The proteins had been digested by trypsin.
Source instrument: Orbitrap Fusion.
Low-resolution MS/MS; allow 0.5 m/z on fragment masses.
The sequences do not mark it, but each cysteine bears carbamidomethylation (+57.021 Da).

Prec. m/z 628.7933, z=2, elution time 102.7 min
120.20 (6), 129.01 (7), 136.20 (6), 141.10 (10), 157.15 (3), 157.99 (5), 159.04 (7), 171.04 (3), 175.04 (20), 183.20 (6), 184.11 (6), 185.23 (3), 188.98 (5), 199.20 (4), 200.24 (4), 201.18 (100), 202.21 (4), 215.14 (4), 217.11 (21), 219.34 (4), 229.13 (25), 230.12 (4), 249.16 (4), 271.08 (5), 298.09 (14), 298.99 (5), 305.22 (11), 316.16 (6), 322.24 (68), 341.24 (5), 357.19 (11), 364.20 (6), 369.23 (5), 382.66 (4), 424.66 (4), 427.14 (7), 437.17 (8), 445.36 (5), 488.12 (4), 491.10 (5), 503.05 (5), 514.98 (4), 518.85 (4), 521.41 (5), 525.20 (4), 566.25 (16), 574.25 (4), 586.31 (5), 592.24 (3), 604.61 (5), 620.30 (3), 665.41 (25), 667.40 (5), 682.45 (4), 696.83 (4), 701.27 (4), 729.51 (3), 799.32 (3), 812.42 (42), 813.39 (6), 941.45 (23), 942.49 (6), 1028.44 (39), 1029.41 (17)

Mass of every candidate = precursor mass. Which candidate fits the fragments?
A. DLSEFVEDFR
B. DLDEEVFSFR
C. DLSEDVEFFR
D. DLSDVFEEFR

Candidate A: DLSEFVEDFR.

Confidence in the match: 99%
Identified fragments: 120.20 imm(F), 157.15 y1-H2O, 175.04 y1, 201.18 a2, 229.13 b2, 298.09 b3-H2O, 305.22 y2-NH3, 316.16 b3, 322.24 y2, 427.14 b4-H2O, 437.17 y3, 566.25 y4, 574.25 b5-H2O, 592.24 b5, 665.41 y5, 812.42 y6, 813.39 y6 M+1, 941.45 y7, 942.49 y7 M+1, 1028.44 y8, 1029.41 y8 M+1